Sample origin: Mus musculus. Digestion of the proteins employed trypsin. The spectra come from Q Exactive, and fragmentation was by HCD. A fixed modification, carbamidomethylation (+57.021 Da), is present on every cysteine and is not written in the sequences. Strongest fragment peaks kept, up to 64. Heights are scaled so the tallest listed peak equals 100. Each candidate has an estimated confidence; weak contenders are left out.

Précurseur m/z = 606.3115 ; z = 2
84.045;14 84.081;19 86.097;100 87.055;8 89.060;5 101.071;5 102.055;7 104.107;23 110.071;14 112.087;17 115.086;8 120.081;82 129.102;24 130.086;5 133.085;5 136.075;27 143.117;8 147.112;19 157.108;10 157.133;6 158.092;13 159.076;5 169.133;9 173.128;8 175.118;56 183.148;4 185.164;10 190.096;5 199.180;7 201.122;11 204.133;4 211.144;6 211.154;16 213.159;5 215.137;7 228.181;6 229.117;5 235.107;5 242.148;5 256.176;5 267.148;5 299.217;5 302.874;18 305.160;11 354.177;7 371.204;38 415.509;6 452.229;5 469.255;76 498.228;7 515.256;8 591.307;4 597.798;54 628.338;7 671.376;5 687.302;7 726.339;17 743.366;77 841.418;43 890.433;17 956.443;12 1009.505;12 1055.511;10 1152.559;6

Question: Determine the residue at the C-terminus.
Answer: R, that is, arginine.

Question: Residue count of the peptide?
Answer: Number of residues: 10.

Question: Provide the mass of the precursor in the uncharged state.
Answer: The calculation (m/z − 1.00728) × 2 returns 1210.608 Da.

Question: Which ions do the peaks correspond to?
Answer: 86.097 is immonium L/I | 112.087 is immonium R-NH3 | 120.081 is immonium F | 157.108 is y1-H2O | 158.092 is y1-NH3 | 173.128 is int. SI-CO | 175.118 is y1 | 201.122 is int. SI | 228.181 is a2 | 229.117 is int. ID | 256.176 is b2 | 305.160 is y2-NH3 | 354.177 is b3-NH3 | 371.204 is b3 | 452.229 is y3-NH3 | 469.255 is y3 | 498.228 is b5-NH3 | 515.256 is b5 | 597.798 is prec-NH3++ | 628.338 is b6 | 726.339 is b7-NH3 | 743.366 is b7 | 841.418 is y7 | 890.433 is b8 | 956.443 is y8 | 1055.511 is y9

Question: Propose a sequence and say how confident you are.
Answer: {"RVDGSIDFFR": 0.99}

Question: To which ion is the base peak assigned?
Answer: The ion immonium L/I accounts for m/z 86.097: the immonium ion of leucine or isoleucine.

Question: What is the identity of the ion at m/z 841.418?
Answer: That peak, m/z 841.418, is y7: the last 7 residues (GSIDFFR), charge 1+.

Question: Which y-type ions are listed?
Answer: y1, y3, y7, y8 and y9.

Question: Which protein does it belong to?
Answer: Ficolin-1 (Fcn1, O70165), residues 169 to 178; number of other genes with the same peptide: 1.